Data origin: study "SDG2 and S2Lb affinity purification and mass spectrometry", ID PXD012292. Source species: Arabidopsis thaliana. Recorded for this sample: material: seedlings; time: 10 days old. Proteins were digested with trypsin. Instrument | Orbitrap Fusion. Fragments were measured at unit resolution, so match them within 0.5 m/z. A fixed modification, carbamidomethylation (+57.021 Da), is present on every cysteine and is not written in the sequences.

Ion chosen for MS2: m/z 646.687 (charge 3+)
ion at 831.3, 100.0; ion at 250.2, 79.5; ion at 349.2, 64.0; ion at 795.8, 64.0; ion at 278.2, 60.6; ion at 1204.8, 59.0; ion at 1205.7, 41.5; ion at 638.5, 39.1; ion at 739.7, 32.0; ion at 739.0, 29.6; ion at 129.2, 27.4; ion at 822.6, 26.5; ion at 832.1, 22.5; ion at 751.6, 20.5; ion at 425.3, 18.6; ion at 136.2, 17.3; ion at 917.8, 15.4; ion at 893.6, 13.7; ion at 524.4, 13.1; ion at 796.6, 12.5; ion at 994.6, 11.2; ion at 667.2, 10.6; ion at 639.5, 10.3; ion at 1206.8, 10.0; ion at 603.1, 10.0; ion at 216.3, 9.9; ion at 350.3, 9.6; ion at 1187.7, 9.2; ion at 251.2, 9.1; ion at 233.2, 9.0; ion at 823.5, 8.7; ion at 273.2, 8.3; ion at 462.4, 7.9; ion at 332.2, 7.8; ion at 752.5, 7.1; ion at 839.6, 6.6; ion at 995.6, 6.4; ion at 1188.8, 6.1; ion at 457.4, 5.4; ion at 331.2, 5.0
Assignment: NYAIGSKPLTAALNVYSR
ID confidence: near certain
Modifications: none
Monoisotopic mass: 1937.0371 Da
Intensity explained: 82%
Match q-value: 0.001
Neutral mass: 1937.039 Da
Termini: one end was not made by the enzyme
Order taken from the database: N1-Y2, G5-S6, P8-L9, Y16-R18
Fragment assignments: {"425.3": "y3 +YSR", "524.4": "y4 +V", "638.5": "y5 +N", "751.6": "y6 +L", "822.6": "y7 +A", "893.6": "y8 +A", "994.6": "y9 +T", "1204.8": "y11 +PL", "603.1": "y11++", "667.2": "y12++ +K", "739.0": "y14++ +GS", "795.8": "y15++ +I", "831.3": "y16++ +A", "278.2": "b2 +NY", "349.2": "b3 +A", "462.4": "b4 +I", "1187.7": "b12", "331.2": "b3-H2O", "332.2": "b3-NH3", "250.2": "a2", "136.2": "imm Y", "350.3": "b3 iso1", "639.5": "y5 iso1", "752.5": "y6 iso1", "823.5": "y7 iso1", "995.6": "y9 iso1", "1188.8": "b12 iso1", "1205.7": "y11 iso1"}